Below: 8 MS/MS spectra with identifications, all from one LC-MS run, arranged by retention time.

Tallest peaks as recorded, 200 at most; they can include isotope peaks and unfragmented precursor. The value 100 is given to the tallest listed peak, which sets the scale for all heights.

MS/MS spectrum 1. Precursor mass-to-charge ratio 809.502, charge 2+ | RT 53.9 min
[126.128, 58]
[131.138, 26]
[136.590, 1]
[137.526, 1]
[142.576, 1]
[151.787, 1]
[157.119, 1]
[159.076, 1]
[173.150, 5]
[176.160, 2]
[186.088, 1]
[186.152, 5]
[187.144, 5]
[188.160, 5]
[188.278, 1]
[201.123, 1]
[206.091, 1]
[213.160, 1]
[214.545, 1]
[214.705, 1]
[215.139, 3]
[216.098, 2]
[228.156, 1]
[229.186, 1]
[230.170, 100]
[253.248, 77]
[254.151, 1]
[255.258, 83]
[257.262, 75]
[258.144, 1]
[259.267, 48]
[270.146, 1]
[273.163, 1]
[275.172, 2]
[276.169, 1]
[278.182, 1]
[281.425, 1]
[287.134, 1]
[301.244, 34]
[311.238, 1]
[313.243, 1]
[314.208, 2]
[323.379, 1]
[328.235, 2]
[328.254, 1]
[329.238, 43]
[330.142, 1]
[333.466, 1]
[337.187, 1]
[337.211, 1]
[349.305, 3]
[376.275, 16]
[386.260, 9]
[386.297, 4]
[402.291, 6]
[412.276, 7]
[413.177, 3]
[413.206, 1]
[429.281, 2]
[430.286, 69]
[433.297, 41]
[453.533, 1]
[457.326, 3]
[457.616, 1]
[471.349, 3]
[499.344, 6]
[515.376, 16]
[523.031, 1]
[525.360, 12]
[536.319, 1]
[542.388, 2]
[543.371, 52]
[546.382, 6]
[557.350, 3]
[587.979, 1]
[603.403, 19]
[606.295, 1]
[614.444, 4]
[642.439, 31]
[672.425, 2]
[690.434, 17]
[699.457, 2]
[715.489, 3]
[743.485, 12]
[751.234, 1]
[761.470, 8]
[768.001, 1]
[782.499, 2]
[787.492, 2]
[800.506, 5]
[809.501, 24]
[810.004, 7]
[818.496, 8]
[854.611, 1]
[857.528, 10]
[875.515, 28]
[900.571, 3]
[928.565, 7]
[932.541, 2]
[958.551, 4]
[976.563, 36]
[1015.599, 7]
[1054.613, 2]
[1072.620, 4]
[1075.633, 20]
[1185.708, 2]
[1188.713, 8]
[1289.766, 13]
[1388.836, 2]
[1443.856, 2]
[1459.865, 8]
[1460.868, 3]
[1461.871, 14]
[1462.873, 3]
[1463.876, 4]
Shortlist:
1. [+229.1629]-VTIVTGGASGIGK[+229.1629] 99%
Bond coverage: 12 of 12
Protein's organism: Pisum sativum
Peak identities:
126.128 reporter ion
131.138 reporter ion
159.076 TG internal
186.088 GGA internal
187.144 TI-CO internal
201.123 VT internal
213.160 IV internal
215.139 TI internal
216.098 TGG internal
230.170 intact tag
258.144 VTG internal
287.134 TGGA internal
301.244 a(1)+
314.208 TIV internal
329.238 b(1)+
376.275 y(1)+
402.291 a(2)+
412.276 b(2)-H2O+
430.286 b(2)+
433.297 y(2)+
515.376 a(3)+
525.360 b(3)-H2O+
543.371 b(3)+
546.382 y(3)+
603.403 y(4)+
614.444 a(4)+
642.439 b(4)+
672.425 y(5)-H2O+
690.434 y(5)+
715.489 a(5)+
743.485 b(5)+
761.470 y(6)+
782.499 b(6)-H2O+
800.506 b(6)+
809.501 precursor++
810.004 precursor++ 13C
818.496 y(7)+
857.528 b(7)+
875.515 y(8)+
900.571 a(8)+
928.565 b(8)+
958.551 y(9)-H2O+
976.563 y(9)+
1015.599 b(9)+
1054.613 b(10)-H2O+
1072.620 b(10)+
1075.633 y(10)+
1185.708 b(11)+
1188.713 y(11)+
1289.766 y(12)+

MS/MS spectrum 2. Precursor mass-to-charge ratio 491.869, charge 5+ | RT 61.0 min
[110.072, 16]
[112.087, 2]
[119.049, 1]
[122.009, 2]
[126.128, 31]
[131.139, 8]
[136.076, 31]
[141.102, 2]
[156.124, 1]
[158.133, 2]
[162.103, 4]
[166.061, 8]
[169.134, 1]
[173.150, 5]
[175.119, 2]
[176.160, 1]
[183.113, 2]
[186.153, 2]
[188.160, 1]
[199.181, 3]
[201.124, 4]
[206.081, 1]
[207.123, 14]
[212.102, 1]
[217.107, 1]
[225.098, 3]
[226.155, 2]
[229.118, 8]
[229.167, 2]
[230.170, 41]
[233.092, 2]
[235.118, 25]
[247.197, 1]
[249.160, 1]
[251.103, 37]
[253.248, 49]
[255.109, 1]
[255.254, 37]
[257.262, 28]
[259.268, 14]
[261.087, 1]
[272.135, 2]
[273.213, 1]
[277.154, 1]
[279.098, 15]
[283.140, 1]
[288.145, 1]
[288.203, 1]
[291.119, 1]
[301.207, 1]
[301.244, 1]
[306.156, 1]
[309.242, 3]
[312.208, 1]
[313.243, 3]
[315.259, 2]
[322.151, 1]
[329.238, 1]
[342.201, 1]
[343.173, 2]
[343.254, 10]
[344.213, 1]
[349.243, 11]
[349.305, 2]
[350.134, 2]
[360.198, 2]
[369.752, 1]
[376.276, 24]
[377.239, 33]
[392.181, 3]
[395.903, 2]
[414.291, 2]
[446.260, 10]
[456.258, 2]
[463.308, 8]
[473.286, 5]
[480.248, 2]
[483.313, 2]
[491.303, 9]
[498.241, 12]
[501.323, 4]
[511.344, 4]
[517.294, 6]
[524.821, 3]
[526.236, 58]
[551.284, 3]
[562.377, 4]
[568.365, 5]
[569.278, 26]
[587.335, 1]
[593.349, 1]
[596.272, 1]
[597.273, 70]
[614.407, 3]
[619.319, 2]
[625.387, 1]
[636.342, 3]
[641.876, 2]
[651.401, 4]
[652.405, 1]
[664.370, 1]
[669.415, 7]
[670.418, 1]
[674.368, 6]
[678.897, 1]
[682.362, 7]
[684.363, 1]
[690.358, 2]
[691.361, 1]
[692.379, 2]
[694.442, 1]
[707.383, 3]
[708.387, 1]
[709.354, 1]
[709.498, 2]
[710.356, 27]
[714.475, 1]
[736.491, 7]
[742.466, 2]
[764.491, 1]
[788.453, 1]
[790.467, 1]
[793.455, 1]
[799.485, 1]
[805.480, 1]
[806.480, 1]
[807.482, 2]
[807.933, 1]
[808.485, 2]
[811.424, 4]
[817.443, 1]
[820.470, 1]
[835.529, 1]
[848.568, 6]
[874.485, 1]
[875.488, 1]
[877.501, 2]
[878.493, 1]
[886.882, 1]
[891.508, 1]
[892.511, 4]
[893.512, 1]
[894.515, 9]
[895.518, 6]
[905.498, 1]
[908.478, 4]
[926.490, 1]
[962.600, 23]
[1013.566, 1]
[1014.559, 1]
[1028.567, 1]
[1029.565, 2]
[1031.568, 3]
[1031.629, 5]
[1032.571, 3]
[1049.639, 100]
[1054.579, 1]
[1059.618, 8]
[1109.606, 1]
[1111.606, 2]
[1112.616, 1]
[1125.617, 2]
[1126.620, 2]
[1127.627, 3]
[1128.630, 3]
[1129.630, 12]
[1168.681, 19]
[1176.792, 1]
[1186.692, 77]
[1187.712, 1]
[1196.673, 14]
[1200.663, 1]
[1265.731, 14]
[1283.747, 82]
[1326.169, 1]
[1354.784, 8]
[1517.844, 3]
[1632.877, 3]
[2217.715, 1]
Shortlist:
1. [+229.1629]-FC[+45.9877]ALIDYAPHSNK[+229.1629]DK[+229.1629] 90%
Peak identities:
110.072 H immonium
126.128 reporter ion
131.139 reporter ion
136.076 Y immonium
201.124 ID-CO internal
207.123 PH-CO internal
225.098 HS internal
229.118 ID internal
230.170 intact tag
235.118 PH internal
251.103 DY-CO internal
279.098 DY internal
306.156 APH internal
322.151 PHS internal
342.201 LID internal
349.243 a(1)+
350.134 DYA internal
376.276 y(1)+
377.239 b(1)+
392.181 IDY internal
498.241 a(2)+
526.236 b(2)+
569.278 a(3)+
587.335 NK[+229.1629]D internal
597.273 b(3)+
674.368 SNK[+229.1629]D internal
682.362 a(4)+
710.356 b(4)+
793.455 PHSNK[+229.1629] internal
807.933 y(10)-H2O++
848.568 y(3)+
908.478 PHSNK[+229.1629]D internal
962.600 y(4)+
1031.629 y(5)-H2O+
1049.639 y(5)+
1168.681 y(6)-H2O+
1186.692 y(6)+
1265.731 y(7)-H2O+
1283.747 y(7)+
1354.784 y(8)+
1517.844 y(9)+
1632.877 y(10)+

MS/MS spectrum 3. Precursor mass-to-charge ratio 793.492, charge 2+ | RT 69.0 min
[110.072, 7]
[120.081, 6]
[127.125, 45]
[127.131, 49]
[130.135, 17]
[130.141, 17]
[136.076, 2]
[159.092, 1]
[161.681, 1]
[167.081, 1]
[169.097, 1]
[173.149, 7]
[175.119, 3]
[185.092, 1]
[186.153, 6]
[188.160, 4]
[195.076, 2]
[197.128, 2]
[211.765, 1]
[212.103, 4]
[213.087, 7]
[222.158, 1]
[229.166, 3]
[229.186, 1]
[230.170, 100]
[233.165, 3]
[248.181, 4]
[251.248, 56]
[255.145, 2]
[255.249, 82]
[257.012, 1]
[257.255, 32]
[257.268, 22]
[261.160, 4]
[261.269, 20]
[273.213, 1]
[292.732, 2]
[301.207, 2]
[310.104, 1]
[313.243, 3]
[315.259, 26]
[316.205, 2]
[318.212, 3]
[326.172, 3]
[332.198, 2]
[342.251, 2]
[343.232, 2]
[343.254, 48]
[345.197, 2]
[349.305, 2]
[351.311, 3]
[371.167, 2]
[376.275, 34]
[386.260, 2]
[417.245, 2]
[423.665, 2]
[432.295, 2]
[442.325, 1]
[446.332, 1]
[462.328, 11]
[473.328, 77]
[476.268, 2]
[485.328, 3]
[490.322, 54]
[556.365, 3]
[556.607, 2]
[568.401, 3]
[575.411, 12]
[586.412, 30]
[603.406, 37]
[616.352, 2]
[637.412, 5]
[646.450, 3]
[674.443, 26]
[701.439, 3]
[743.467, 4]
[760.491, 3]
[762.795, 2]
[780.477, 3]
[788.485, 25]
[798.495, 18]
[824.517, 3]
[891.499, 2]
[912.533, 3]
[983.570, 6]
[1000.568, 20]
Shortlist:
1. [+229.1629]-LFLANPDLPK[+229.1629] 98%
Bond coverage: 9 of 9
Peak identities:
120.081 F immonium
127.125 reporter ion
127.131 reporter ion
130.135 reporter ion
130.141 reporter ion
185.092 PD-CO internal
212.103 NP internal
213.087 PD internal
230.170 intact tag
233.165 FL-CO internal
261.160 FL internal
315.259 a(1)+
326.172 PDL internal
332.198 FLA internal
343.254 b(1)+
376.275 y(1)+
462.328 a(2)+
473.328 y(2)+
490.322 b(2)+
568.401 y(3)-H2O+
575.411 a(3)+
586.412 y(3)+
603.406 b(3)+
646.450 a(4)+
674.443 b(4)+
701.439 y(4)+
760.491 a(5)+
780.477 y(5)-H2O+
788.485 b(5)+
798.495 y(5)+
912.533 y(6)+
983.570 y(7)+
1000.568 b(7)+

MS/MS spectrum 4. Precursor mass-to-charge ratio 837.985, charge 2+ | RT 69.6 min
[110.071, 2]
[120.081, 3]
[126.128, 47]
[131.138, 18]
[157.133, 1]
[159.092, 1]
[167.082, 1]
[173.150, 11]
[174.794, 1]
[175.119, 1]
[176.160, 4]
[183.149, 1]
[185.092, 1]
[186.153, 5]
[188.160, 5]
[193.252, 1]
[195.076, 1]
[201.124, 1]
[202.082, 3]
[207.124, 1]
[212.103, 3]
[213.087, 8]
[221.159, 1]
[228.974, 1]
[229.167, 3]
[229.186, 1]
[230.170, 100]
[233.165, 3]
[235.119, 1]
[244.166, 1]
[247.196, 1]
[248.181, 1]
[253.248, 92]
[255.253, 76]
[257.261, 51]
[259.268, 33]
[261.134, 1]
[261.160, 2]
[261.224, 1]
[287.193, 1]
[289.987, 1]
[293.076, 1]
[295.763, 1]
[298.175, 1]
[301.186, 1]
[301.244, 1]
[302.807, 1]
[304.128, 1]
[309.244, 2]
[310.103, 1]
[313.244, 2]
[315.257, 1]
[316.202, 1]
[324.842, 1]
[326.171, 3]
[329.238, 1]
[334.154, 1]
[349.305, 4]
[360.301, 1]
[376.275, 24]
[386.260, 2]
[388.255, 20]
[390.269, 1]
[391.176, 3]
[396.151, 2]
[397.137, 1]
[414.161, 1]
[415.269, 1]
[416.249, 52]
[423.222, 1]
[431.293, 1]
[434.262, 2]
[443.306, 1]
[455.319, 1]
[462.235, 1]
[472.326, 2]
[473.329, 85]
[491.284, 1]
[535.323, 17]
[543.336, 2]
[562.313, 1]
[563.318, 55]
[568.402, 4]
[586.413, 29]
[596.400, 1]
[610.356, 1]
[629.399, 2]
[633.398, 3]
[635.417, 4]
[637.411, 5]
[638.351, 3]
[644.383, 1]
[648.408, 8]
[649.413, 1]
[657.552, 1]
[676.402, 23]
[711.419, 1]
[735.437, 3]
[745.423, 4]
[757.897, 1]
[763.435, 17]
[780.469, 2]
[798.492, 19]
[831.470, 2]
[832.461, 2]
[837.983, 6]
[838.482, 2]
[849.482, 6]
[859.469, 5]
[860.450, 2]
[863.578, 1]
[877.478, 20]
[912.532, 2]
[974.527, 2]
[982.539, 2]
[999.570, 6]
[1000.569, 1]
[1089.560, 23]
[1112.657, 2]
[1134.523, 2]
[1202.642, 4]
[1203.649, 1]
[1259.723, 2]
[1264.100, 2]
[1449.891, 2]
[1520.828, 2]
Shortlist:
1. [+229.1629]-WFISNPDLPK[+229.1629] 99%
Bond coverage: 9 of 9
Peak identities:
120.081 F immonium
126.128 reporter ion
131.138 reporter ion
159.092 W immonium
185.092 PD-CO internal
201.124 IS internal
202.082 SN internal
212.103 NP internal
213.087 PD internal
230.170 intact tag
233.165 FI-CO internal
261.160 FI internal
326.171 PDL internal
376.275 y(1)+
388.255 a(1)+
414.161 SNPD internal
416.249 b(1)+
423.222 PDLP internal
455.319 y(2)-H2O+
462.235 FISN internal
473.329 y(2)+
491.284 y(7)-H2O++
535.323 a(2)+
563.318 b(2)+
568.402 y(3)-H2O+
586.413 y(3)+
648.408 a(3)+
649.413 a(3)+ 13C
676.402 b(3)+
735.437 a(4)+
745.423 b(4)-H2O+
763.435 b(4)+
798.492 y(5)+
837.983 precursor++
838.482 precursor++ 13C
849.482 a(5)+
859.469 b(5)-H2O+
860.450 b(5)-NH3+
877.478 b(5)+
912.532 y(6)+
974.527 b(6)+
982.539 y(7)-NH3+
999.570 y(7)+
1000.569 y(7)+ 13C
1089.560 b(7)+
1112.657 y(8)+
1202.642 b(8)+
1203.649 b(8)+ 13C
1259.723 y(9)+

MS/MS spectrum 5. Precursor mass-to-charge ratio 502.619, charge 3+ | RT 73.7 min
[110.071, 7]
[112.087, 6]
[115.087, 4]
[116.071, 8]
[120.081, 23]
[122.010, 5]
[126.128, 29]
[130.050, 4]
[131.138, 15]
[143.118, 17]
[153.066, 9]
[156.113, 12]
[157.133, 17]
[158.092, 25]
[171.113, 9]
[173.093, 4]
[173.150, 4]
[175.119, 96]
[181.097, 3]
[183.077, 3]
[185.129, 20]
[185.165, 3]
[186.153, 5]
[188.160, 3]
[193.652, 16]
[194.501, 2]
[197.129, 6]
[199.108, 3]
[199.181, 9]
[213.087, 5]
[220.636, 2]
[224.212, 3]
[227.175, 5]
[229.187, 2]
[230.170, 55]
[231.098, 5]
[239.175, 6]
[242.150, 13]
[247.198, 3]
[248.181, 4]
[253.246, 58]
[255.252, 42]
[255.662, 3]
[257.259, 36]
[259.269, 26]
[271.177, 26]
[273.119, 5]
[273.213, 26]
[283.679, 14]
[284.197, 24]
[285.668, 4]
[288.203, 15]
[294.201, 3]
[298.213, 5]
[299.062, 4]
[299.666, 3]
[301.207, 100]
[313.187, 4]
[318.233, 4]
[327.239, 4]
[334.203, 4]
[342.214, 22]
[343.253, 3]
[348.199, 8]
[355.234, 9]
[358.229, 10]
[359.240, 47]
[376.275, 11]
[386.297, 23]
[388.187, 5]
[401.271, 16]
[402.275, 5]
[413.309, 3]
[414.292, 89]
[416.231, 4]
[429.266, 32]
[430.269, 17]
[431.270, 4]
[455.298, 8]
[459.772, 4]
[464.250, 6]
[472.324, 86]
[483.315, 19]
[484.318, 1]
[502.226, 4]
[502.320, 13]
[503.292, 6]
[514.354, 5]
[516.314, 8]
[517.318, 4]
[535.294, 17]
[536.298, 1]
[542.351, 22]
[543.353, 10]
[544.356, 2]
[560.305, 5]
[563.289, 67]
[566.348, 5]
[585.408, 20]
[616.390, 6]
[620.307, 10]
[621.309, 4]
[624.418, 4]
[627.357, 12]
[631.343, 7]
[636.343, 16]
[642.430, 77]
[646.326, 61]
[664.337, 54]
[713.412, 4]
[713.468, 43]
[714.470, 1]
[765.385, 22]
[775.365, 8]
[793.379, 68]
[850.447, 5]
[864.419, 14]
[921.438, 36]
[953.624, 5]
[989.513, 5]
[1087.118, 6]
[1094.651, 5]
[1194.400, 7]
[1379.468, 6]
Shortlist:
1. [+229.1629]-AIC[+45.9877]TEAGLLALR 90%
Peak identities:
112.087 R-NH3 immonium
126.128 reporter ion
131.138 reporter ion
143.118 GL-CO internal
157.133 LA-CO internal
158.092 y(1)-NH3+
171.113 GL internal
175.119 y(1)+
185.129 LA internal
199.181 LL-CO internal
213.087 TE-H2O internal
227.175 LL internal
230.170 intact tag
231.098 TE internal
242.150 AGL internal
271.177 y(2)-NH3+
273.213 a(1)+
284.197 GLL internal
288.203 y(2)+
298.213 LLA internal
301.207 b(1)+
342.214 y(3)-NH3+
355.234 AGLL internal
359.240 y(3)+
386.297 a(2)+
414.292 b(2)+
455.298 y(4)-NH3+
472.324 y(4)+
535.294 a(3)+
536.298 a(3)+ 13C
563.289 b(3)+
585.408 y(5)+
636.343 a(4)+
642.430 y(6)+
646.326 b(4)-H2O+
664.337 b(4)+
713.468 y(7)+
714.470 y(7)+ 13C
765.385 a(5)+
775.365 b(5)-H2O+
793.379 b(5)+
864.419 b(6)+
921.438 b(7)+

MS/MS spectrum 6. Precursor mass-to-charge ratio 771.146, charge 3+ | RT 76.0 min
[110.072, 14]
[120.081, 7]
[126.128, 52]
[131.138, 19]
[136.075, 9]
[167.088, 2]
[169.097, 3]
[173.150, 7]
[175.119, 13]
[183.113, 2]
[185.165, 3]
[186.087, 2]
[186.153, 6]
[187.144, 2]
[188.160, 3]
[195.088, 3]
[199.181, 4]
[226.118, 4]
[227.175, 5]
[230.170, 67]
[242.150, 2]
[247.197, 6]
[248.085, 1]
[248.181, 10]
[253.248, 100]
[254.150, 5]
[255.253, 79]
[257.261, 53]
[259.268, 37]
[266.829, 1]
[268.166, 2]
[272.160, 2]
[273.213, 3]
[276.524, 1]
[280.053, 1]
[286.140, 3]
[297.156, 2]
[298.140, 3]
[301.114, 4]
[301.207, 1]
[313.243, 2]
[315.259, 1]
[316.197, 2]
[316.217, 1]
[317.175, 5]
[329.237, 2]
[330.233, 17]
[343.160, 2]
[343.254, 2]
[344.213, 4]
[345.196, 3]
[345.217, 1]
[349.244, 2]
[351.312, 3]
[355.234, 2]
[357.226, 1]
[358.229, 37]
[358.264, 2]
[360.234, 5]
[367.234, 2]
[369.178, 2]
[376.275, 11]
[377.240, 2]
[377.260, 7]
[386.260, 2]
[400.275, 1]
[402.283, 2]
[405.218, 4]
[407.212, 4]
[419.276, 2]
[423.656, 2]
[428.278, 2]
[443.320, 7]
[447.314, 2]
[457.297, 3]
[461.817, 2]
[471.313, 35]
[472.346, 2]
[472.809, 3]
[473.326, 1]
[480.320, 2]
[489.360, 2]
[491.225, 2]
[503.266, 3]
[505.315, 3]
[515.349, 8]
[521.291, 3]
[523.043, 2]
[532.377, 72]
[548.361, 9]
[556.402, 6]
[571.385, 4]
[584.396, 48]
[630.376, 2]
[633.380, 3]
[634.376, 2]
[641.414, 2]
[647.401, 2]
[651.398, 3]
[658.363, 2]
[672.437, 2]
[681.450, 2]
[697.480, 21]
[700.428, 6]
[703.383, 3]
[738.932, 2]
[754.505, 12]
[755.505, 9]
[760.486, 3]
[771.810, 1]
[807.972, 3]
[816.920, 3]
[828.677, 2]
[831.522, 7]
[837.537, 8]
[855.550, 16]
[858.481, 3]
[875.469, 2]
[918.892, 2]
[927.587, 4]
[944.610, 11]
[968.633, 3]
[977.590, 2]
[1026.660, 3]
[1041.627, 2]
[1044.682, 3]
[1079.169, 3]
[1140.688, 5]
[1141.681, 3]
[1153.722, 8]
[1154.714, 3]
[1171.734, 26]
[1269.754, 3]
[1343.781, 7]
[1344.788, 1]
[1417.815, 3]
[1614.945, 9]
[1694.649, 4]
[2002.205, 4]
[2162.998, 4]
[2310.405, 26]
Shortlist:
1. [+229.1629]-QLLIGTIGDQVLALDK[+229.1629]R 99%
Bond coverage: 14 of 16
Protein's organism: Pisum sativum
Peak identities:
126.128 reporter ion
131.138 reporter ion
175.119 y(1)+
230.170 intact tag
254.150 IGT-H2O internal
272.160 IGT internal
286.140 IGD internal
301.114 GDQ internal
330.233 a(1)+
343.160 DQV internal
358.229 b(1)+
443.320 a(2)+
471.313 b(2)+
472.809 y(6)++
515.349 y(2)-NH3+
532.377 y(2)+
556.402 a(3)+
584.396 b(3)+
630.376 y(3)-NH3+
647.401 y(3)+
697.480 b(4)+
754.505 b(5)+
755.505 b(5)+ 13C
760.486 y(4)+
807.972 y(13)++
831.522 y(5)+
837.537 b(6)-H2O+
855.550 b(6)+
927.587 y(6)-NH3+
944.610 y(6)+
968.633 b(7)+
977.590 y(16)++
1026.660 y(7)-NH3+
1140.688 b(9)+
1153.722 y(8)-H2O+
1171.734 y(8)+
1343.781 y(10)+
1344.788 y(10)+ 13C
1614.945 y(13)+

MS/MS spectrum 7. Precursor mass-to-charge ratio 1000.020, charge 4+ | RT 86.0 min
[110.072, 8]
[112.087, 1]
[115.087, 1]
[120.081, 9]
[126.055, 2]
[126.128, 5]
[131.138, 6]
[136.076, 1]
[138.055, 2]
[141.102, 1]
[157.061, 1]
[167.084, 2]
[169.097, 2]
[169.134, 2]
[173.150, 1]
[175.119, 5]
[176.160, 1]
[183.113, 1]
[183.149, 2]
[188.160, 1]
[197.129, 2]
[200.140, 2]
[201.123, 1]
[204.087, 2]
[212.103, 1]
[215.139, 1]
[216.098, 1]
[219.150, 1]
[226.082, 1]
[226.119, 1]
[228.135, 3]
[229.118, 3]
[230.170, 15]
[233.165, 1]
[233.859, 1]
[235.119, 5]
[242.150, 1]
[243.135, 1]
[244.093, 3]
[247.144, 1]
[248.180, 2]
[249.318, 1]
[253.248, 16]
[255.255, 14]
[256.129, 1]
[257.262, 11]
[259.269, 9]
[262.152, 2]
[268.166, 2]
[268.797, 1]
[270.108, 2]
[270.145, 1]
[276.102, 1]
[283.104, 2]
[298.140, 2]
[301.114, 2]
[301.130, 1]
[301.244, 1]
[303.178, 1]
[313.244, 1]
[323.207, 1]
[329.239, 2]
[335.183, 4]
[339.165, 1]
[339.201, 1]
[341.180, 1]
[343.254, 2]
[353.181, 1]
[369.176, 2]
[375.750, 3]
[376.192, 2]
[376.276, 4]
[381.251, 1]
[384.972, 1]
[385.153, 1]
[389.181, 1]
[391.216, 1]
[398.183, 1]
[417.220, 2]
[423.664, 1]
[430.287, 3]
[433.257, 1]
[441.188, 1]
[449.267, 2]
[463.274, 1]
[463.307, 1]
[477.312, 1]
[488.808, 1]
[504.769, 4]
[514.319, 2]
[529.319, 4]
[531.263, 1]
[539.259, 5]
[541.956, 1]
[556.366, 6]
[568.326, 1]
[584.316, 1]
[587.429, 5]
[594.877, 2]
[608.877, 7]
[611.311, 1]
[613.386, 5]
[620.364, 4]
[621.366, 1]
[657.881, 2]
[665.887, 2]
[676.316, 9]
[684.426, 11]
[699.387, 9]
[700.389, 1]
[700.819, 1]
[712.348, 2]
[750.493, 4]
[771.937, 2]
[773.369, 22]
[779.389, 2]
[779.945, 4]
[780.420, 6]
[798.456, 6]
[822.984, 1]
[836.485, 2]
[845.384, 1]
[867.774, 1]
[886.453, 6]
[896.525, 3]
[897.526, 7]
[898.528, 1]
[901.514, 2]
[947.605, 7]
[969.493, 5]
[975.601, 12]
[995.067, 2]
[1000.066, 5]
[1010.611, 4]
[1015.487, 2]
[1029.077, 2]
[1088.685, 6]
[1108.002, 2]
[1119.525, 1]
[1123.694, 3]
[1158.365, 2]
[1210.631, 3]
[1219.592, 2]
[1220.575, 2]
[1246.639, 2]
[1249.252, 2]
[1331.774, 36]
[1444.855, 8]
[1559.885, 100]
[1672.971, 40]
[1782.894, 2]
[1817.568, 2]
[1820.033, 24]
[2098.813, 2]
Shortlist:
1. [+229.1629]-K[+229.1629]YPQLQDLDLFVSC[+45.9877]VEINEGALMLPHYNSR 90%
Peak identities:
110.072 H immonium
112.087 R-NH3 immonium
120.081 F immonium
126.128 reporter ion
131.138 reporter ion
136.076 Y immonium
175.119 y(1)+
200.140 IN-CO internal
201.123 DL-CO internal
215.139 EI-CO internal
216.098 QD-CO internal
219.150 FV-CO internal
226.119 PQ internal
228.135 IN internal
229.118 DL internal
230.170 intact tag
235.119 PH internal
242.150 QL internal
243.135 EI internal
244.093 QD internal
247.144 FV internal
262.152 y(2)+
283.104 NEG-H2O internal
301.114 NEG internal
301.130 HY internal
339.201 PQL internal
375.750 b(2)++
376.192 y(3)+
389.181 YPQ internal
398.183 PHY internal
539.259 y(4)+
587.429 b(1)+
608.877 b(6)++
657.881 b(7)-NH3++
676.316 y(5)+
750.493 b(2)+
771.937 b(9)-NH3++
773.369 y(6)+
886.453 y(7)+
901.514 b(11)-H2O++
947.605 a(4)+
975.601 b(4)+
995.067 b(13)-NH3++
1088.685 b(5)+
1219.592 y(21)++
1331.774 b(7)+
1444.855 b(8)+
1559.885 b(9)+
1672.971 b(10)+
1820.033 b(11)+

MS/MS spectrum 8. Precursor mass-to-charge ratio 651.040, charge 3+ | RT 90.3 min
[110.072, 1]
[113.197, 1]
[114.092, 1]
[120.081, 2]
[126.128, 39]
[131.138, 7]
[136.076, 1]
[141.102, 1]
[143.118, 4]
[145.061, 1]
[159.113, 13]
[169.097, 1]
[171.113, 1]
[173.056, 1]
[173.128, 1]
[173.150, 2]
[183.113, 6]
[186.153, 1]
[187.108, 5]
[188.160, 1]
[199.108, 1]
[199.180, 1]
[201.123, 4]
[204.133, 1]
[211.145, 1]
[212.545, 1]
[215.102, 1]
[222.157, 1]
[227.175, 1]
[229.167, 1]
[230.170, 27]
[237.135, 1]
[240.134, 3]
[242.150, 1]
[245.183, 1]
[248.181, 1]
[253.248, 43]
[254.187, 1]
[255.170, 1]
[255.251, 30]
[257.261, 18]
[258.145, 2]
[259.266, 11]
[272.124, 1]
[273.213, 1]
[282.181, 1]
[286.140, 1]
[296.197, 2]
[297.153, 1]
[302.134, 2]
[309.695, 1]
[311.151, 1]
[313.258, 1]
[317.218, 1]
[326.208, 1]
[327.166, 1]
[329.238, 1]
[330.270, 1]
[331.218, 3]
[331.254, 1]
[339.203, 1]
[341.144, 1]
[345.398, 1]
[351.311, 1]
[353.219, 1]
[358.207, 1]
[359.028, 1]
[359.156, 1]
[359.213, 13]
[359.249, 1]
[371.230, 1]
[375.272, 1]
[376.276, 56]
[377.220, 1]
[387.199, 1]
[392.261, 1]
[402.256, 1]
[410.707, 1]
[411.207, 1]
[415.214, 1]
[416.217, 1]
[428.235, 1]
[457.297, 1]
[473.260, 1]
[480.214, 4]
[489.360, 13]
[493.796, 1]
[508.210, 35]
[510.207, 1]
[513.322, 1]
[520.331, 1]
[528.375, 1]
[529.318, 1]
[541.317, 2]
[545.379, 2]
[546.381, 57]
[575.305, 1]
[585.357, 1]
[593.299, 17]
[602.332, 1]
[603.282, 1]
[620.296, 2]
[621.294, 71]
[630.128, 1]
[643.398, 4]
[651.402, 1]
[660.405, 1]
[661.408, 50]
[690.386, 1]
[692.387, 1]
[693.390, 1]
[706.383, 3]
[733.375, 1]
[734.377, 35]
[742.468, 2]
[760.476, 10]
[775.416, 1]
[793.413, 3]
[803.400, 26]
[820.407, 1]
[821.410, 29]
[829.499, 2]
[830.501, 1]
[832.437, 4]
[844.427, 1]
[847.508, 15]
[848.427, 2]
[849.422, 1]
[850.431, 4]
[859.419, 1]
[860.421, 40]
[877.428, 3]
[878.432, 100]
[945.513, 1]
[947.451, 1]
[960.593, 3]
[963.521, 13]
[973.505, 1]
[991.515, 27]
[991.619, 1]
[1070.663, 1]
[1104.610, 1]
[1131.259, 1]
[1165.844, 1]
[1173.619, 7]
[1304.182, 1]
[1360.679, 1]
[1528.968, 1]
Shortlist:
1. [+229.1629]-EC[+45.9877]ILSGLLSVDGLK[+229.1629] 90%
Peak identities:
126.128 reporter ion
131.138 reporter ion
143.118 GL-CO internal
145.061 SG internal
159.113 SV-CO internal
169.097 SV-H2O internal
171.113 GL internal
173.056 DG internal
173.128 LS-CO internal
183.113 LS-H2O internal
187.108 SV internal
199.180 IL-CO internal
201.123 LS internal
215.102 VD internal
227.175 IL internal
230.170 intact tag
240.134 LSG-H2O internal
245.183 y(2)++
258.145 LSG internal
272.124 VDG internal
286.140 DGL internal
302.134 SVD internal
331.218 a(1)+
359.156 SVDG internal
359.213 b(1)+
359.249 y(1)-NH3+
371.230 ILSG internal
376.276 y(1)+
480.214 a(2)+
489.360 y(2)+
508.210 b(2)+
528.375 y(3)-H2O+
546.381 y(3)+
593.299 a(3)+
603.282 b(3)-H2O+
621.294 b(3)+
643.398 y(4)-H2O+
661.408 y(4)+
706.383 a(4)+
734.377 b(4)+
742.468 y(5)-H2O+
760.476 y(5)+
793.413 a(5)+
803.400 b(5)-H2O+
821.410 b(5)+
829.499 y(6)-H2O+
830.501 y(6)-H2O+ 13C
847.508 y(6)+
850.431 a(6)+
860.421 b(6)-H2O+
878.432 b(6)+
960.593 y(7)+
963.521 a(7)+
973.505 b(7)-H2O+
991.515 b(7)+
1173.619 b(9)-H2O+

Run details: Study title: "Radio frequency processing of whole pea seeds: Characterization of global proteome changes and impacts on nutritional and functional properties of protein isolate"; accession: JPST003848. Organism: Lathyrus oleraceus subsp. oleraceus. Experimental condition: material: seed protein isolate. Enzyme: trypsin. Acquisition was done on Q Exactive.